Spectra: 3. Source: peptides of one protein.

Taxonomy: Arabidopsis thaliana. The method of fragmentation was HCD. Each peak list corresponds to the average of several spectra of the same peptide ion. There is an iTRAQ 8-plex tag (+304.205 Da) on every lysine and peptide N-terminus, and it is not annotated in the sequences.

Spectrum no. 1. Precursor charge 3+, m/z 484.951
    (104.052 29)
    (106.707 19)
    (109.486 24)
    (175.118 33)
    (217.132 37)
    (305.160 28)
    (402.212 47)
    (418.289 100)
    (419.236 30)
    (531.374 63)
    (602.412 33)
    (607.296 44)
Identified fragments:
104.052 → imm. M
175.118 → y1
305.160 → y2-NH3
402.212 → y3-NH3
418.289 → b1
419.236 → y3
531.374 → b2
602.412 → b3
607.296 → y5
Proposed peptide: LLALMGMPFR
Probability: 0.99

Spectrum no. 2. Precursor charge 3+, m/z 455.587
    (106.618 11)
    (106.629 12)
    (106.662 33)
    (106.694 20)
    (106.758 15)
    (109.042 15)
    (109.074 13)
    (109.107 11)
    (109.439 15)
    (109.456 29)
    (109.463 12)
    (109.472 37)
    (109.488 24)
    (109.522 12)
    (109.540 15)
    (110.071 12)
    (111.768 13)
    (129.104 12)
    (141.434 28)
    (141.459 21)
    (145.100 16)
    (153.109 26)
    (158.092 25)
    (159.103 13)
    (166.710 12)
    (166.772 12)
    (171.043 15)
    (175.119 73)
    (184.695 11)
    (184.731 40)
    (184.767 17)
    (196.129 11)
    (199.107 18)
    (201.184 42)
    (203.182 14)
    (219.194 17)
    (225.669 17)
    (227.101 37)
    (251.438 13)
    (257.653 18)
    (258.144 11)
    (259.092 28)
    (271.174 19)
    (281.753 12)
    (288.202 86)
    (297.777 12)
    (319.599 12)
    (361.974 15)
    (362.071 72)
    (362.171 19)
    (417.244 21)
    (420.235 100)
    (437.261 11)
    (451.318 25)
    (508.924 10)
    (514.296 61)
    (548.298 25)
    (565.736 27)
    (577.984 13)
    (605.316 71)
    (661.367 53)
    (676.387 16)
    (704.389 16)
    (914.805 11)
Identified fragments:
158.092 → y1-NH3
175.119 → y1
257.653 → y4++
271.174 → y2-NH3
288.202 → y2
417.244 → y3
420.235 → b1
514.296 → y4
548.298 → b2
605.316 → b3
661.367 → y5
676.387 → a4
704.389 → b4
Proposed peptide: DQGVFPEIR
Probability: 0.99

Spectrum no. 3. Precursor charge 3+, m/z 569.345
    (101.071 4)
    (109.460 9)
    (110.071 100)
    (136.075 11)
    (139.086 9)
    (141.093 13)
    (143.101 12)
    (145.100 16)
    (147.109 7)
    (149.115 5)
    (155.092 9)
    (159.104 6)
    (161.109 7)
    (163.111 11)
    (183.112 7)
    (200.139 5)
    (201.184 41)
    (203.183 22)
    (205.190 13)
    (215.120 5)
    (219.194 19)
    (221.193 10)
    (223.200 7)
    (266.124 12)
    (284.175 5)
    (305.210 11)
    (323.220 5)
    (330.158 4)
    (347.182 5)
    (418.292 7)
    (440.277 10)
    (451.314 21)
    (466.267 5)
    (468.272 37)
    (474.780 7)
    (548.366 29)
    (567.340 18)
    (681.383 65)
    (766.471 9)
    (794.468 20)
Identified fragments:
101.071 → imm. Q
110.071 → imm. H
136.075 → imm. Y
266.124 → int(HQ)
305.210 → tag ion
440.277 → a1
451.314 → y1
466.267 → b5++
468.272 → b1
548.366 → y2
567.340 → b2
681.383 → b3
766.471 → a4
794.468 → b4
Proposed peptide: YVNIHQVPK
Probability: 0.99

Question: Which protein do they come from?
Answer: Large ribosomal subunit protein uL5c (RPL5, O04603).

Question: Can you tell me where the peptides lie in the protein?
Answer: YVNIHQVPK (77-85), DQGVFPEIR (189-197), LLALMGMPFR (224-233).

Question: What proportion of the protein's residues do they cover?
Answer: 28 out of 262 residues (11%).